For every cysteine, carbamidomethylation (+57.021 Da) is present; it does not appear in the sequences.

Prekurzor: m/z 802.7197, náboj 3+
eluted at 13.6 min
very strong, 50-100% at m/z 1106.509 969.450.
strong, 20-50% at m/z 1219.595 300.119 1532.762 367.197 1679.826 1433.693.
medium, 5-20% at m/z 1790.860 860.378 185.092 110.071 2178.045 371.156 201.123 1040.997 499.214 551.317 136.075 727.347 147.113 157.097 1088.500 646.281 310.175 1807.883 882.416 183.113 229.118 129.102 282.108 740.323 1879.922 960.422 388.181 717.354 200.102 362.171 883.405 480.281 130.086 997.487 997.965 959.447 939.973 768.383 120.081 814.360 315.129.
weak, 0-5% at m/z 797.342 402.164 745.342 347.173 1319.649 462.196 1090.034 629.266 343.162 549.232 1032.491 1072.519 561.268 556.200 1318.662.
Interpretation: LDPSDAQFVDVIHSDTDALGYK [0.99]
Chemical formula: C106H160N26O38
Error: -0.6 ppm
Intensity explained: 82%
Backbone bonds with an ion: 18 of 21
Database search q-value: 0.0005
Neutral mass: 2405.137 Da
Residues whose order the peaks leave open: L1-D2, D15-D17
Matched peaks: 147.113 y1; 310.175 y2; 367.197 y3; 480.281 y4; 551.317 y5; 882.416 y8; 969.450 y9; 1106.509 y10; 1219.595 y11; 1318.662 y12; 1433.693 y13; 717.354 y13(2+); 1532.762 y14; 1679.826 y15; 1807.883 y16; 939.973 y17(2+); 997.487 y18(2+); 1040.997 y19(2+); 2178.045 y20; 229.118 b2; 1088.500 b10; 129.102 y1-H2O; 130.086 y1-NH3; 1790.860 y16-NH3; 1032.491 y19-NH3(2+); 201.123 a2; 157.097 internal PS-CO; 185.092 internal PS; 200.102 internal AQ; 282.108 internal DPS-H2O; 300.119 internal DPS; 315.129 internal DAQ; 347.173 internal AQF; 362.171 internal FVD; 371.156 internal PSDA; 402.164 internal SDAQ; 462.196 internal DAQF; 499.214 internal PSDAQ; 646.281 internal PSDAQF; 110.071 imm(H); 120.081 imm(F); 136.075 imm(Y)

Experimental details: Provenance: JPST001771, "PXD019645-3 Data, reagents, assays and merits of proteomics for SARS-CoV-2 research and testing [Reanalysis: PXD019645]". The sample: material: cells. The digest was prepared with trypsin. Instrument for these spectra: Orbitrap Fusion Lumos.